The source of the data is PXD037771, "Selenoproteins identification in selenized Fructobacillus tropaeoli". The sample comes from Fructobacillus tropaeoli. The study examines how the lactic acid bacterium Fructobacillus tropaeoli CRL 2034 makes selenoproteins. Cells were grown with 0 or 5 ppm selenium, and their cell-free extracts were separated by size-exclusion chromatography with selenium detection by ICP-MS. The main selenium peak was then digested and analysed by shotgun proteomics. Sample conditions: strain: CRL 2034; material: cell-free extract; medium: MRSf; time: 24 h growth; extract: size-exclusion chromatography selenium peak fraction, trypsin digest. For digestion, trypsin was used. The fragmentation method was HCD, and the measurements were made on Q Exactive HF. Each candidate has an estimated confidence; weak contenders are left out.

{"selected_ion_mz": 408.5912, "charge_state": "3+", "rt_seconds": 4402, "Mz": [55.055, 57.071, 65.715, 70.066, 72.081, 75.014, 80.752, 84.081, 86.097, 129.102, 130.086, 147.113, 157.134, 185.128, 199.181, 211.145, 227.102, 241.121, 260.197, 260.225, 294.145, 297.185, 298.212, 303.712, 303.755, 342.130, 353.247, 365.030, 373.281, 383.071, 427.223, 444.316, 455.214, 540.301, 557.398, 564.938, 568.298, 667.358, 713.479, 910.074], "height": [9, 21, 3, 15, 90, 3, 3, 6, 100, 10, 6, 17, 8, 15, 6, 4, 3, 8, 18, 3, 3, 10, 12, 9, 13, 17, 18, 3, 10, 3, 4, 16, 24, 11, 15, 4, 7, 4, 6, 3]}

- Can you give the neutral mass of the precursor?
  By the relation M = (m/z − 1.00728) × 3, M is 1222.752 Da.

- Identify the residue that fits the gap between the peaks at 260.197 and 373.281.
  A residue mass of 113.084, that of leucine or isoleucine (L/I), matches the observed gap of 113.084.

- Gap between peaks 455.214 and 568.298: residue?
  The gap is 113.084, which matches leucine or isoleucine (L/I), residue mass 113.084.

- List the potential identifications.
  1. LPEDLVLALLK - 99%

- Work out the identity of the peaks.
  70.07 (imm(P)), 72.08 (imm(V)), 84.08 (imm(K-NH3)), 86.10 (imm(L/I)), 129.10 (y1-H2O), 130.09 (y1-NH3), 147.11 (y1), 157.13 (int(LA-CO)), 185.13 (int(LA)), 211.15 (b2), 227.10 (int(PE)), 260.20 (y2), 298.21 (int(LAL)), 342.13 (int(PED)), 373.28 (y3), 444.32 (y4), 455.21 (b4), 540.30 (a5), 557.40 (y5), 568.30 (b5)

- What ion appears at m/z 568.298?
  The annotation at m/z 568.298 is b5, which stands for the first 5 residues (LPEDL), charge 1+.